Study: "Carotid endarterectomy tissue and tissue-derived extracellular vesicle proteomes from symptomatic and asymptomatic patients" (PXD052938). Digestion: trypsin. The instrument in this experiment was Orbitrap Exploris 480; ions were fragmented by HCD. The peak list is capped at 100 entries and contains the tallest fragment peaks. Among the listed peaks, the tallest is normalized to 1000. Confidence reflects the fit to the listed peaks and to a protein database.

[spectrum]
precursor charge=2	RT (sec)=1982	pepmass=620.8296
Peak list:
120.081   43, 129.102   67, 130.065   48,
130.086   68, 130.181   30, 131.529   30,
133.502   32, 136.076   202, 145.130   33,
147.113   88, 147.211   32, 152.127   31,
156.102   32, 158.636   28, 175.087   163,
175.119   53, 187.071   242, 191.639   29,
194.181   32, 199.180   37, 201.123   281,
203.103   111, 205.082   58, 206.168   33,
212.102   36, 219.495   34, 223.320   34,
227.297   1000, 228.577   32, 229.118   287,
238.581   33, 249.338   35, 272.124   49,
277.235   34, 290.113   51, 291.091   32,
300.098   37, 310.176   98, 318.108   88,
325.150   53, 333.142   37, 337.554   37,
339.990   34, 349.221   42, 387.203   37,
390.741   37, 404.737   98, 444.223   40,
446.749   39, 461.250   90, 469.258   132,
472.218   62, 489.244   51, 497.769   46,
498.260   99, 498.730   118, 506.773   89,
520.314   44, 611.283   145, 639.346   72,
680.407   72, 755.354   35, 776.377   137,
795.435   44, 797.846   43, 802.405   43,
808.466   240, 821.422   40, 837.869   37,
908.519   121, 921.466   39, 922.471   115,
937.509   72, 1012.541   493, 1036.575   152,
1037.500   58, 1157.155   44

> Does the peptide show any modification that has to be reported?
No, none to report.

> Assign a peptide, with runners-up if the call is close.
VEPLRAELQEG (near certain, 99%)

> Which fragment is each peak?
205.082 is y2 +EG | 333.142 is y3 +Q | 802.405 is y7 | 1012.541 is y9 +PL | 506.773 is y9^2 | 229.118 is b2 +VE | 795.435 is b7 | 908.519 is b8 +L | 1036.575 is b9 +Q | 187.071 is y2-H2O | 497.769 is y9-H2O^2 | 498.260 is y9-NH3^2 | 201.123 is a2 | 680.407 is internal-PLRAEL

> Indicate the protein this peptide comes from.
Apolipoprotein A-I (APOA1, P02647), residues 143 to 153.

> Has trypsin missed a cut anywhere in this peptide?
The count is 1, after R5.

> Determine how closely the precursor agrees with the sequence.
We calculate m/z 620.8302, so the error is -1.0 ppm.

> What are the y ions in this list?
y2, y3, y7 and y9.